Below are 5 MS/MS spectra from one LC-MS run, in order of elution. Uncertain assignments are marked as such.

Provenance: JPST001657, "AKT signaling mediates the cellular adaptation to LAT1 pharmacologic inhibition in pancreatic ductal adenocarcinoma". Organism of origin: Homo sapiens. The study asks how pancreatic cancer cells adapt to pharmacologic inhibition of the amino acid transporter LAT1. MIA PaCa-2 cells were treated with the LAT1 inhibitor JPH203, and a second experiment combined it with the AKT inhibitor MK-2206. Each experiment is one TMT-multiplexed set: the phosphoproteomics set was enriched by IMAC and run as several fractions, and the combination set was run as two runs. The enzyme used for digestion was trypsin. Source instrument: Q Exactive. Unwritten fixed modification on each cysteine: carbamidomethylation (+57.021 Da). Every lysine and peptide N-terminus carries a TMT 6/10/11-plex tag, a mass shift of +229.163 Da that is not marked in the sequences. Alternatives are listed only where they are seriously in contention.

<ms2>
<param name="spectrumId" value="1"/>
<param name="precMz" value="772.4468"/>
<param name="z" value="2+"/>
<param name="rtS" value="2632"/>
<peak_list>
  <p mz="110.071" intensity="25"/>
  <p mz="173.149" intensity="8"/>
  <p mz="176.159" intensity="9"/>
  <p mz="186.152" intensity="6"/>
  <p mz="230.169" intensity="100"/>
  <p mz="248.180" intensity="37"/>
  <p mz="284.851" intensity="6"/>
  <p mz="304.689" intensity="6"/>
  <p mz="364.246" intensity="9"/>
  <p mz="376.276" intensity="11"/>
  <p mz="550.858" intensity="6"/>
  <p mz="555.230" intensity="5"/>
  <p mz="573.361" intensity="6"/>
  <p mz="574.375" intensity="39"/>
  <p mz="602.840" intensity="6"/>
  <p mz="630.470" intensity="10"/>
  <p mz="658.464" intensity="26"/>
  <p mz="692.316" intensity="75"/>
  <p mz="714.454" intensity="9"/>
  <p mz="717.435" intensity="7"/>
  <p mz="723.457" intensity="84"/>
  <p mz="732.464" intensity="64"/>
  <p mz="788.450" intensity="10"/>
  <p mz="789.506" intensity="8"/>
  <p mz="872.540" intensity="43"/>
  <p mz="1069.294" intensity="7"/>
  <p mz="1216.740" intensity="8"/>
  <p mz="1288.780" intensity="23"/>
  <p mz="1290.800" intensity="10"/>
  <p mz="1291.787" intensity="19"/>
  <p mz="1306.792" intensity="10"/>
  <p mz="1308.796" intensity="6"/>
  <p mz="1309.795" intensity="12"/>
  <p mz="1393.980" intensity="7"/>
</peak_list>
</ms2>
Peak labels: 376.276 = y1 +K | 574.375 = y3 +PT | 658.464 = b2 +AK | 789.506 = b3 +M | 788.450 = y5-H3PO4 | 573.361 = y6-H3PO4²⁺ | 872.540 = b4-H3PO4 | 630.470 = a2 | 723.457 = parent-H3PO4²⁺ | 230.169 = cleaved tag
Possible sequences:
1. AKMT[Phospho]PTK [confident]
Formula: C57[13C]12H122N12[15N]3O19PS
Order taken from the database: A1-K2, P5-T6

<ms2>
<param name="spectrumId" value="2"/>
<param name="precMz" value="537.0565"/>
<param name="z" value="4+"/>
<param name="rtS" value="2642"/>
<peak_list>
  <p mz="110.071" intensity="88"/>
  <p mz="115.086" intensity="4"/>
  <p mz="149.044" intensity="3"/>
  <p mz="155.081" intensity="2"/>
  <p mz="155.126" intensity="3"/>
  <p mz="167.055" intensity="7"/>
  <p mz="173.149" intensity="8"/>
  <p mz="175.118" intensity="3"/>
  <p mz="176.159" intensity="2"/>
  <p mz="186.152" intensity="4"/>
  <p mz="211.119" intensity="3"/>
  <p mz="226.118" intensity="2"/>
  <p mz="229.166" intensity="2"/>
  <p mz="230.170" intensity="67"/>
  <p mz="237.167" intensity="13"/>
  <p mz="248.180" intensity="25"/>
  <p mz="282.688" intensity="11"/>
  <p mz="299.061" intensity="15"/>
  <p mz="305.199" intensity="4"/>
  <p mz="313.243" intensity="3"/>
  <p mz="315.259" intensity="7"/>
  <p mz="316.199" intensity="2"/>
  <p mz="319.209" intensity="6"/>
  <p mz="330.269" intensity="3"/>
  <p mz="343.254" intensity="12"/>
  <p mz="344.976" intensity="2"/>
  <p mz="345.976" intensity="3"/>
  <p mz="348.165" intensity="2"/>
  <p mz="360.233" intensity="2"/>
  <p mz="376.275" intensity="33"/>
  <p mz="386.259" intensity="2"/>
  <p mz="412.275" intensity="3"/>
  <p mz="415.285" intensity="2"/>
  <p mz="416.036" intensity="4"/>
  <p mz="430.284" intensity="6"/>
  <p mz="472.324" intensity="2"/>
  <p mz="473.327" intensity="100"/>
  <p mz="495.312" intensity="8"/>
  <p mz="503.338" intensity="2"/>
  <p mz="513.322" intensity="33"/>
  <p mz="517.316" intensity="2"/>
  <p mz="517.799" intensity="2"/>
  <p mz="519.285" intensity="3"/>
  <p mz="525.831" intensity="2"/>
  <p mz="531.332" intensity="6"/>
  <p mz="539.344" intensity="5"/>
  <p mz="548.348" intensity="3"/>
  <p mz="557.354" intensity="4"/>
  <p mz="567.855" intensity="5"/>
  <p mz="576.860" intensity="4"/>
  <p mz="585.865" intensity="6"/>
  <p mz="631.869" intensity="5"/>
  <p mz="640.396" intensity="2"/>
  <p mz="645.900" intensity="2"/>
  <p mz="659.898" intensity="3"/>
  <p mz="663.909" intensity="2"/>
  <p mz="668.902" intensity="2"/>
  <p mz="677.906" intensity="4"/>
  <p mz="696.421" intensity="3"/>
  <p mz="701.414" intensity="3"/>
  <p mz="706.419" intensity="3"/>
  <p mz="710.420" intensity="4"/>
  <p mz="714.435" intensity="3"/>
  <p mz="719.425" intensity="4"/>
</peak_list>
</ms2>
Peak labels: 376.275 = y1 +K | 473.327 = y2 +P | 237.167 = y2²⁺ | 343.254 = b1 +L | 430.284 = b2 +S | 531.332 = b3 +T | 557.354 = b6²⁺ +PQK | 585.865 = b7²⁺ +G | 710.420 = y9-H3PO4²⁺ | 412.275 = b2-H2O | 513.322 = b3-H2O | 548.348 = b6-H2O²⁺ | 576.860 = b7-H2O²⁺ | 668.902 = b9-H3PO4²⁺ | 719.425 = b10-H3PO4²⁺ | 315.259 = a1 | 503.338 = a3 | 155.081 = int GP | 226.118 = int PQ | 415.285 = int KG | 640.396 = int PQKG | 110.071 = imm H | 230.170 = cleaved tag
Possible sequences:
1. LSTPQKGPS[Phospho]THPK [tentative]
2. LSTPQKGPST[Phospho]HPK [doubtful]
These differ only in where the modification sits.
Taxon: Homo sapiens

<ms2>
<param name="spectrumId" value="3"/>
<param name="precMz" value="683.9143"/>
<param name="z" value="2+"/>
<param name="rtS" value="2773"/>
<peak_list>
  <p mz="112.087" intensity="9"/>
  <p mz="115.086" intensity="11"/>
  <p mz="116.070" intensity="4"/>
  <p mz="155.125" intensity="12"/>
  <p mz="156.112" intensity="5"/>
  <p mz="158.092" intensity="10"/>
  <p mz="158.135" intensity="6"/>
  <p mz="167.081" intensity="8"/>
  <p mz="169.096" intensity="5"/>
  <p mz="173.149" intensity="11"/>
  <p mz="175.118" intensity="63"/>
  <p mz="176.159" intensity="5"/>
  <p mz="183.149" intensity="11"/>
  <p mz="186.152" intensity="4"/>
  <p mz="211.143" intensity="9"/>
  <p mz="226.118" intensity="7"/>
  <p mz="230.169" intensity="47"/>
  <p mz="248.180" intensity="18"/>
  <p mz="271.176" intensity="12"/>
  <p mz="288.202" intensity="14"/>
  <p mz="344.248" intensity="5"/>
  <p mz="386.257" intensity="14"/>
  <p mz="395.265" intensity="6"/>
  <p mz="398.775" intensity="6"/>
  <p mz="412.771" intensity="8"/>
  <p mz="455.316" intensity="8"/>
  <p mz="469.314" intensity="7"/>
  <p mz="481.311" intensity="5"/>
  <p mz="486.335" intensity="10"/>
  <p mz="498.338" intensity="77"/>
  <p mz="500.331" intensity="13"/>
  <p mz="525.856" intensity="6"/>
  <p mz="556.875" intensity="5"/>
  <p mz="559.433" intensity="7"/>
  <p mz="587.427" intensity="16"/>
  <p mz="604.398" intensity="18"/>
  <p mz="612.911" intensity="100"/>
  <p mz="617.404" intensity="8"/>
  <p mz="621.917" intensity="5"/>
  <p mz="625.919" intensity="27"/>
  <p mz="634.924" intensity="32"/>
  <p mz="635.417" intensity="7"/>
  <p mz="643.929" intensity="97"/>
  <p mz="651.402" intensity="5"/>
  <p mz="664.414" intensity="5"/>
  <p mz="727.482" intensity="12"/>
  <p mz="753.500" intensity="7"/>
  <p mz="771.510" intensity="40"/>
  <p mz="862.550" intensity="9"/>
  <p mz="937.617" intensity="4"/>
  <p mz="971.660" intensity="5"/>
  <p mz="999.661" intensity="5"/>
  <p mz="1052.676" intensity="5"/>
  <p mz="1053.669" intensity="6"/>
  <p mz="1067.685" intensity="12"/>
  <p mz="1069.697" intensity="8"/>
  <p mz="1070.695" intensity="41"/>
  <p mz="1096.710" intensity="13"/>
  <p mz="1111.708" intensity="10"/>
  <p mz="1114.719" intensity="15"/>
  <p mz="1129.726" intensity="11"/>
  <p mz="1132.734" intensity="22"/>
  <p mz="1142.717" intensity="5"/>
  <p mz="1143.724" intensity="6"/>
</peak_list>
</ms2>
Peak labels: 175.118 = y1 +R | 288.202 = y2 +L | 498.338 = y4 +PI | 587.427 = b1 +K | 158.092 = y1-NH3 | 271.176 = y2-NH3 | 481.311 = y4-NH3 | 771.510 = b3-H3PO4 | 559.433 = a1 | 634.924 = parent-H3PO4²⁺ | 112.087 = imm R-NH3 | 230.169 = cleaved tag
Possible sequences:
1. KTT[Phospho]PILR [fairly confident]
Formula: C53[13C]8H110N13[15N]2O17P
Taxon: Homo sapiens
Order taken from the database: T2-T3, P4-I5

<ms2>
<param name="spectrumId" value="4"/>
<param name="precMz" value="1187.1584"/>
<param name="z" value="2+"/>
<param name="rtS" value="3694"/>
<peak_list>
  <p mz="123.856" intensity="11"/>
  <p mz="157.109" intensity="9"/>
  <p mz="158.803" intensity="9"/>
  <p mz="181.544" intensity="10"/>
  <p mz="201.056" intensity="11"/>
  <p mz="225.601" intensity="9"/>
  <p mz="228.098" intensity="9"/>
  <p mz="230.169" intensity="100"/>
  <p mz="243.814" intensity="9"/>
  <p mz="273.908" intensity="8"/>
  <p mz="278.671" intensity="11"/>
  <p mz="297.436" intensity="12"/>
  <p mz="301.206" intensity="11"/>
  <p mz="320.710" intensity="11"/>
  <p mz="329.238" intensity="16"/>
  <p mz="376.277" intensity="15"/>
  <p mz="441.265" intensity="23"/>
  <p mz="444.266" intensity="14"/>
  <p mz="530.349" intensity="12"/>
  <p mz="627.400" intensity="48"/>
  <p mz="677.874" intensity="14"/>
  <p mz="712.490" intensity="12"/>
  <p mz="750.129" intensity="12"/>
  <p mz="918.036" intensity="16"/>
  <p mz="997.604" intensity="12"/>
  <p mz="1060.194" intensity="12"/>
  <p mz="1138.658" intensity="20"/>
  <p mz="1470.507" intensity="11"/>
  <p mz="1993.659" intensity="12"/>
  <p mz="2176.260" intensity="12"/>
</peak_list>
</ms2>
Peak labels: 376.277 = y1 +K | 530.349 = y3 +PG | 627.400 = y4 +P | 329.238 = b1 +V | 444.266 = b2 +D | 230.169 = cleaved tag
Possible sequences:
1. VDS[Phospho]PLPSDKAPTPPGK [tentative]
2. VDSPLPSDKAPT[Phospho]PPGK [doubtful]
3. VDSPLPS[Phospho]DKAPTPPGK [doubtful]
These differ only in where the modification sits.
Taxon: Homo sapiens

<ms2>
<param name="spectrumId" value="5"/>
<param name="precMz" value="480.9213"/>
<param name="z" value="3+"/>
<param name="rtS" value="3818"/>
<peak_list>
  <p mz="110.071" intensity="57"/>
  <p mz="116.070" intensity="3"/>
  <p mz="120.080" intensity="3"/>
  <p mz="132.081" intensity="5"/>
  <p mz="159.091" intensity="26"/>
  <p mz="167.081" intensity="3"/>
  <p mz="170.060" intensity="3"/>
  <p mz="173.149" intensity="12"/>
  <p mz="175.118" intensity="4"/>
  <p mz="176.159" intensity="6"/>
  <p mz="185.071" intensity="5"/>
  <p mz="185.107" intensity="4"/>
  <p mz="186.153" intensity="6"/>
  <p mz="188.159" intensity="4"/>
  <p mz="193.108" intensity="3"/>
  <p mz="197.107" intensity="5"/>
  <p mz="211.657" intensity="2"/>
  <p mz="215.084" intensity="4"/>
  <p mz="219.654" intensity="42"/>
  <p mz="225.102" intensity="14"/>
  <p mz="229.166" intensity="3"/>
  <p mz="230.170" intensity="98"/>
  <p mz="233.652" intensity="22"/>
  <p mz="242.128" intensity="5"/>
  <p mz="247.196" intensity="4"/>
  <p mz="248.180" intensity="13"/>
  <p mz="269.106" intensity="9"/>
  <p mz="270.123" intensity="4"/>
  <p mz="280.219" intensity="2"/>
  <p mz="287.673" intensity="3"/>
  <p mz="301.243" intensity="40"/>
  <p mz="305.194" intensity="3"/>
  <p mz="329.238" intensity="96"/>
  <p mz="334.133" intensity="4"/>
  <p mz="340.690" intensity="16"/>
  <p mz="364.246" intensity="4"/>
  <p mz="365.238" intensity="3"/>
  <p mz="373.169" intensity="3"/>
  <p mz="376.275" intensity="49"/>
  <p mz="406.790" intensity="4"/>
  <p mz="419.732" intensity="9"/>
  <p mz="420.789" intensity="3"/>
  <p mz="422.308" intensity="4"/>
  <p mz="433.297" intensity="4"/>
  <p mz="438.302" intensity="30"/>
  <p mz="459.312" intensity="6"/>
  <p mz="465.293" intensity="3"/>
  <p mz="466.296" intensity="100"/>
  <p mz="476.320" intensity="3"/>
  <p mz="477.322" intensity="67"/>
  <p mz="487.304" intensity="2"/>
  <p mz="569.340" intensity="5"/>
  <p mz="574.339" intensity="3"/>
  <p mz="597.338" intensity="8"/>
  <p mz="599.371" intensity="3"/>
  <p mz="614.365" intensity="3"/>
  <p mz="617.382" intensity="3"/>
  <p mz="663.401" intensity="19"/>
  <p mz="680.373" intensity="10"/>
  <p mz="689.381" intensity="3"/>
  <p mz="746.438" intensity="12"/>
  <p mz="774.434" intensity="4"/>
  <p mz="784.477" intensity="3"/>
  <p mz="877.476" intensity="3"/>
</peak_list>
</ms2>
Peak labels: 376.275 = y1 +K | 477.322 = y2 +T | 663.401 = y3 +W | 329.238 = b1 +V | 466.296 = b2 +H | 233.652 = b2²⁺ | 597.338 = b3 +M | 459.312 = y2-H2O | 746.438 = y4-H3PO4 | 877.476 = y5-H3PO4 | 680.373 = b4-H3PO4 | 340.690 = b4-H3PO4²⁺ | 301.243 = a1 | 438.302 = a2 | 569.340 = a3 | 269.106 = int HM | 110.071 = imm H | 159.091 = imm W | 230.170 = cleaved tag
Possible sequences:
1. VHMT[Phospho]WTK [confident]
Formula: C57[13C]8H104N13[15N]2O17PS
Taxon: Homo sapiens
Order taken from the database: none